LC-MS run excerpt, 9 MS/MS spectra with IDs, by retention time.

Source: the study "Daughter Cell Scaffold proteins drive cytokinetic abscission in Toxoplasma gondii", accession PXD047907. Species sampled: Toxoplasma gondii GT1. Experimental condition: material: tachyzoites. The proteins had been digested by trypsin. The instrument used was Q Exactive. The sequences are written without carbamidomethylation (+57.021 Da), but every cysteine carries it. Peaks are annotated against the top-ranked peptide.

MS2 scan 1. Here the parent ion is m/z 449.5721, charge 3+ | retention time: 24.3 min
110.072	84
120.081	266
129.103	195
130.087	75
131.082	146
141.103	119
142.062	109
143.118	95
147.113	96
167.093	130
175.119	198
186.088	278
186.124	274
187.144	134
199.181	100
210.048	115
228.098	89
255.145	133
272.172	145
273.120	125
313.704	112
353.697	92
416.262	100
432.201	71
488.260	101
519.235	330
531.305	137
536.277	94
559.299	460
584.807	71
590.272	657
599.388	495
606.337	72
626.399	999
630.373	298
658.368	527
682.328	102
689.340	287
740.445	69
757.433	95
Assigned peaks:
y_1 +R	175.119
y_2 +P	272.172
y_3 +C	432.201
y_4 +S	519.235
y_5 +A	590.272
y_6 +V	689.340
b_4	488.260
b_5 +A	559.299
b_6 +V	658.368
b_7 +V	757.433
y_2-NH3	255.145
a_5	531.305
a_6	630.373
imm F	120.081
Possible peptides:
#1 RPSFAVVASCPR - confident, 99%

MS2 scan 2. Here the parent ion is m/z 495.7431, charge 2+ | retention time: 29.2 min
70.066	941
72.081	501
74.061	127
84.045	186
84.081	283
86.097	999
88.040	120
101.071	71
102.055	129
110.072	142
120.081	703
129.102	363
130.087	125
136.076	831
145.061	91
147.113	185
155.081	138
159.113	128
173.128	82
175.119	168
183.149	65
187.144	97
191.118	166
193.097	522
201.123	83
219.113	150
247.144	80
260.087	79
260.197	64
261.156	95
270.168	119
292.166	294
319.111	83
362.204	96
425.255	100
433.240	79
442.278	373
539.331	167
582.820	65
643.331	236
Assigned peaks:
y_1 +R	175.119
y_5	643.331
b_2 +FA	219.113
a_2	191.118
imm P	70.066
imm E-H2O	84.045
imm E	102.055
imm F	120.081
Possible peptides:
#1 FAEPNAWR - fairly confident, 90%

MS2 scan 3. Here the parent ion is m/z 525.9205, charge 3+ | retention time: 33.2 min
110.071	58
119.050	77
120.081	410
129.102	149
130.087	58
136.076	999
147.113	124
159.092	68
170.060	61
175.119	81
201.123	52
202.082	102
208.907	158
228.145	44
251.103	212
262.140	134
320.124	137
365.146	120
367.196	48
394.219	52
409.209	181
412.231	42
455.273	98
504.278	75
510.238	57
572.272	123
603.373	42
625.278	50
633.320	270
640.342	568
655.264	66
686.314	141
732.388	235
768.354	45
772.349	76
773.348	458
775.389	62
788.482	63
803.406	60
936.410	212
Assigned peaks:
y_1 +K	147.113
y_2 +D	262.140
y_3 +F	409.209
y_4 +Y	572.272
y_5 +N	686.314
y_6 +S	773.348
y_7 +Y	936.410
b_2 +RA	228.145
b_4 +PS	412.231
b_6 +DI	640.342
b_7 +Y	803.406
y_1-H2O	129.102
y_1-NH3	130.087
b_4-H2O	394.219
internal-SN	202.082
internal-YS	251.103
internal-YSN	365.146
imm F	120.081
imm Y	136.076
Possible peptides:
#1 RAPSDIYSNYFDK - confident, 99%

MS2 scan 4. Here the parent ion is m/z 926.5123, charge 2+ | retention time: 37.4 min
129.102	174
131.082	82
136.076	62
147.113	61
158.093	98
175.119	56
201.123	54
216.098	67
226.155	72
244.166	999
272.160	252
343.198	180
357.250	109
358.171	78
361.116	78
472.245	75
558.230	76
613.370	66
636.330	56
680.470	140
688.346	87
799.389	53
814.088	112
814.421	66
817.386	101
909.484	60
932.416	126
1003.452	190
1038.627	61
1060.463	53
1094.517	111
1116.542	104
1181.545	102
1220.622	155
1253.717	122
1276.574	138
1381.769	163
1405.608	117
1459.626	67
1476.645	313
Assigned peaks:
y_1 +K	147.113
y_2 +P	244.166
y_3 +L	357.250
y_6 +PLL	680.470
y_9 +TQE	1038.627
y_11 +TN	1253.717
y_13 +GA	1381.769
b_4	343.198
y_1-H2O	129.102
y_2-H2O	226.155
internal-SGA	216.098
internal-ALS	272.160
Possible peptides:
#1 AALSGAGATNTQEPLLLPK - fairly confident, 90%

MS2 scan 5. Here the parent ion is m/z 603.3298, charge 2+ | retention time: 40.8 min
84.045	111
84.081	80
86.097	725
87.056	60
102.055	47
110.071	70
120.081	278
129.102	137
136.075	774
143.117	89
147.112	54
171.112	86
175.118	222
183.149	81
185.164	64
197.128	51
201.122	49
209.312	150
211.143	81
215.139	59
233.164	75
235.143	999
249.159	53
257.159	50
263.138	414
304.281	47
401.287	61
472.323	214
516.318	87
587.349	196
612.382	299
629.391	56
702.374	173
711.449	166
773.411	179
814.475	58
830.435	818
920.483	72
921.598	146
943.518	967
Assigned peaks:
y_1 +R	175.118
y_4 +LAL	472.323
y_5 +D	587.349
y_6 +D	702.374
y_7 +A	773.411
y_8 +G	830.435
y_9 +L	943.518
b_2 +YV	263.138
a_2	235.143
internal-LG-CO	143.117
internal-LG	171.112
imm L/I	86.097
imm Y	136.075
Possible peptides:
#1 YVLGADDLALR - confident, 99%

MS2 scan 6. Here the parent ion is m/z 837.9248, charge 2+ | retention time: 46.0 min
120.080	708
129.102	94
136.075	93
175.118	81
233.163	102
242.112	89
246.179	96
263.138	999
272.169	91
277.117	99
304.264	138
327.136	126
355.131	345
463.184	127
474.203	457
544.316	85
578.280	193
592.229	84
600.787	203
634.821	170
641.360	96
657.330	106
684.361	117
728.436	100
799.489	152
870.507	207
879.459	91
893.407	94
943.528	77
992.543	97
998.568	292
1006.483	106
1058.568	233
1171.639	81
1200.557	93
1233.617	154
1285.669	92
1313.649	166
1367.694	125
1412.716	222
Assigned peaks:
y_1 +R	175.118
y_6	544.316
y_8 +AL	728.436
y_10 +AA	870.507
y_11 +Q	998.568
y_14++ +PSV	641.360
imm Y	136.075
Possible peptides:
#1 DYDPSVQAAALAAAVGR - fairly confident, 90%

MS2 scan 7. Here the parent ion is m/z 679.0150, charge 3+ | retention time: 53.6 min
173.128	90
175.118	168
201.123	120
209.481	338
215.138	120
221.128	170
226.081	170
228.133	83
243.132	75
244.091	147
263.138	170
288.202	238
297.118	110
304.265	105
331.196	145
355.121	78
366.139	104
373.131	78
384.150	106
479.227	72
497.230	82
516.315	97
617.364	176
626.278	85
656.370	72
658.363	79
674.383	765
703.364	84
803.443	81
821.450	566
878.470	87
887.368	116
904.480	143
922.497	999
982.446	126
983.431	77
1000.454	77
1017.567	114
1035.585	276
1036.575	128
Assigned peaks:
y_1 +R	175.118
y_2 +L	288.202
y_4 +VE	516.315
y_5 +T	617.364
y_6 +G	674.383
y_7 +F	821.450
y_8 +T	922.497
y_9 +L	1035.585
b_2 +EN	244.091
b_8	887.368
b_9 +L	1000.454
y_6-H2O	656.370
y_7-H2O	803.443
y_8-H2O	904.480
y_9-H2O	1017.567
b_2-H2O	226.081
b_3-H2O	297.118
b_4-H2O	384.150
b_5-H2O	497.230
b_6-H2O	626.278
b_9-H2O	982.446
b_9-NH3	983.431
internal-SL-CO	173.128
internal-SL	201.123
internal-LT	215.138
internal-NL	228.133
internal-LE	243.132
Possible peptides:
#1 ENASLEENLLTFGTVELR - confident, 99%

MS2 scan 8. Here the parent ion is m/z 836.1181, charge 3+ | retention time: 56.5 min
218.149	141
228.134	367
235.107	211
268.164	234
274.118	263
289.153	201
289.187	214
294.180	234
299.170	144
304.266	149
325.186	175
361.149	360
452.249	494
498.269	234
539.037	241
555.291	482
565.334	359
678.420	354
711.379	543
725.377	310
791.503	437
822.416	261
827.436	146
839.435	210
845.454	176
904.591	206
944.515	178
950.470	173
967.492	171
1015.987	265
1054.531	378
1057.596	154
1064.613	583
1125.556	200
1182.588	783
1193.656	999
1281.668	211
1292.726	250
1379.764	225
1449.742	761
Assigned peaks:
y_2 +FK	294.180
y_5 +GGF	555.291
y_7 +GV	711.379
y_8 +Q	839.435
y_9 +Q	967.492
y_10 +S	1054.531
y_11 +A	1125.556
y_12 +G	1182.588
y_13 +V	1281.668
y_15 +PA	1449.742
y_15++	725.377
b_3 +GVA	228.134
b_4 +A	299.170
b_7 +GAA	498.269
b_10 +SLF	845.454
b_11 +V	944.515
b_12 +L	1057.596
y_8-NH3	822.416
y_9-NH3	950.470
b_10-H2O	827.436
internal-PAV	268.164
internal-PAVG	325.186
Possible peptides:
#1 GVAAGAASLFVLPAVGASQQGVGGFFK - confident, 99%

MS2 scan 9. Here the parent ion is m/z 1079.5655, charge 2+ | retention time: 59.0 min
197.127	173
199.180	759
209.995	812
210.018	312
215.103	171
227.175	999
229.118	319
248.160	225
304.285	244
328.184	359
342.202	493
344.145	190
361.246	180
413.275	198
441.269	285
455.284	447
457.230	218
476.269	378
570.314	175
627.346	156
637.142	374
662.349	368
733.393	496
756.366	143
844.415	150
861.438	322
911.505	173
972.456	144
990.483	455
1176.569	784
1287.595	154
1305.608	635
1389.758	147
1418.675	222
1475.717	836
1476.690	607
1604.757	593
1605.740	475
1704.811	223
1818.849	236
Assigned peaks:
y_2 +TK	248.160
y_3 +L	361.246
y_4 +D	476.269
y_5 +W	662.349
y_6 +A	733.393
y_7 +Q	861.438
y_8 +E	990.483
y_9 +W	1176.569
y_10 +E	1305.608
y_11 +L	1418.675
y_12 +G	1475.717
y_13 +E	1604.757
y_15 +DV	1818.849
b_2 +IL	227.175
b_4 +LD	455.284
y_7-NH3	844.415
y_10-H2O	1287.595
a_2	199.180
internal-DV	215.103
internal-LD	229.118
internal-LDV	328.184
internal-LLD	342.202
internal-DVE	344.145
internal-LLDV	441.269
internal-LDVE	457.230
Possible peptides:
#1 ILLDVEGLEWEQAWDLTK - confident, 99%